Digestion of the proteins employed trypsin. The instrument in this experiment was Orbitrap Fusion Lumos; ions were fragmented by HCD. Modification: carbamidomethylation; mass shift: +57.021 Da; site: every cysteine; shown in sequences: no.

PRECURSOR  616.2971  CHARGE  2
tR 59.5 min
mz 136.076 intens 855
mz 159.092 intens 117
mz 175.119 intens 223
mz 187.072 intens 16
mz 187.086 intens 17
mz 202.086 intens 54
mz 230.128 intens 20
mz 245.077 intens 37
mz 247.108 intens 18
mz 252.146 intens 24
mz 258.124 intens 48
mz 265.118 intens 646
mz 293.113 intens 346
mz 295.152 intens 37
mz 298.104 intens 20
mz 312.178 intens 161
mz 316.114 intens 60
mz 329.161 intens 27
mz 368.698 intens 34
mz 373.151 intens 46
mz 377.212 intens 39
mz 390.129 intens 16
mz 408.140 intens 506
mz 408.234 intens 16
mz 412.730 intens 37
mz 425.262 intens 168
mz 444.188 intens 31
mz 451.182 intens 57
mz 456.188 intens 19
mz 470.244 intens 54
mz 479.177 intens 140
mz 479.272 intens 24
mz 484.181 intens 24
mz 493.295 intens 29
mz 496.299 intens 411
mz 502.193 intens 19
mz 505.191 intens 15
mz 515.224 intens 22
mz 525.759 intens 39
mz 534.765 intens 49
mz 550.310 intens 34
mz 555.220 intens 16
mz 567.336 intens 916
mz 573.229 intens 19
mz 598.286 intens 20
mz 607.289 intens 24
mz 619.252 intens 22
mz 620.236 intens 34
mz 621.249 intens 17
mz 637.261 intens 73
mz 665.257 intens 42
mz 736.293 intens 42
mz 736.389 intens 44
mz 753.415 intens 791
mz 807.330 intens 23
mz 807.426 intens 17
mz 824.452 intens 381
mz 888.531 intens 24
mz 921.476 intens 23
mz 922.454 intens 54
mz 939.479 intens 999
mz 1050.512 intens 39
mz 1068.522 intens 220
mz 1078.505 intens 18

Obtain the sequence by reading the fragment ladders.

The precursor m/z of 616.2971 at charge 2+ translates to a neutral mass of 1230.580 Da.

y ions in order from the C-terminus, measured from water plus a proton (19.018):
y1 175.119: +156.101 = R
y2 312.178: +137.059 = H
y3 425.262: +113.084 = L/I
y4 496.299: +71.037 = A
y5 567.336: +71.037 = A
y6 753.415: +186.079 = W
y7 824.452: +71.037 = A
y8 939.479: +115.027 = D
y9 1068.522: +129.043 = E
Gap from the last y ion to MH+: 163.06 = Y

b ladder from the N-terminus, baseline proton = 1.007:
b2 293.113: +292.106 = a gap that may be E + Y (this step gives no order)
b3 408.140: +115.027 = D
b4 479.177: +71.037 = A
b5 665.257: +186.080 = W
b6 736.293: +71.036 = A
b7 807.330: +71.037 = A
MH+ - H2O - last b ion: 406.25 = a stretch that the mass alone does not identify

The sequence assigned to this spectrum is YEDAWAALHR, and its computed mass is 1230.578 Da. The mass differences alone cannot distinguish L from I.

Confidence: near certain, 99%
Annotation: immonium Y at 136.076, immonium W at 159.092, y1 at 175.119, int. DA at 187.072, int. AW-CO at 230.128, int. ED at 245.077, int. AW at 258.124, a2 at 265.118, b2 at 293.113, y2-NH3 at 295.152, int. EDA-H2O at 298.104, y2 at 312.178, int. EDA at 316.114, int. AWA at 329.161, y6-NH3 2+ at 368.698, int. DAW at 373.151, y6 2+ at 377.212, b3-H2O at 390.129, b3 at 408.140, y3-NH3 at 408.234, y7 2+ at 412.730, y3 at 425.262, int. DAWA at 444.188, a4 at 451.182, y8 2+ at 470.244, b4 at 479.177, y4-NH3 at 479.272, y4 at 496.299, int. EDAW at 502.193, y9-H2O 2+ at 525.759, y9 2+ at 534.765, y5-NH3 at 550.310, y5 at 567.336, precursor-H2O 2+ at 607.289, a5 at 637.261, b5 at 665.257, b6 at 736.293, y6-NH3 at 736.389, y6 at 753.415, b7 at 807.330, y7-NH3 at 807.426, y7 at 824.452, y8-H2O at 921.476, y8-NH3 at 922.454, y8 at 939.479, y9-H2O at 1050.512, y9 at 1068.522